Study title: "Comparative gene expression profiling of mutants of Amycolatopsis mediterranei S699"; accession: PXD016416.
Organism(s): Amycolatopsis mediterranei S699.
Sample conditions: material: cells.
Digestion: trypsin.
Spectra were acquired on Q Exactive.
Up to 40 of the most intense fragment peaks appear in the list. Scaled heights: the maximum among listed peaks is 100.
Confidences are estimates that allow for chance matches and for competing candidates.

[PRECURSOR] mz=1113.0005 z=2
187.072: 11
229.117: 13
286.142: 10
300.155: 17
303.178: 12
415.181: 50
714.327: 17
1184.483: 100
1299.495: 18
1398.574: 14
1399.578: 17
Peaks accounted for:
  303.178 y3
  1184.483 y10
  1398.574 y12
  229.117 b2
  286.142 b3
  415.181 b4
  714.327 b7
  187.072 int. GE
  300.155 int. LGE
  1399.578 y12 isotope
Match: DLGEIADIVDPFDEDYDAGR, highly likely
Molecular formula: C96H141N23O38
Theoretical neutral mass: 2223.9808 Da
Precursor mass error: +2.5 ppm
Share of listed intensity explained: 94%
Protein match: Secreted protein (RAM_46950, A0A9R0P7X0)
Taxon: Amycolatopsis mediterranei
Neutral mass: 2223.986 Da
Stretches of unproven order: D1-L2, I5-D7, V9-D10, P11-D17, A18-R20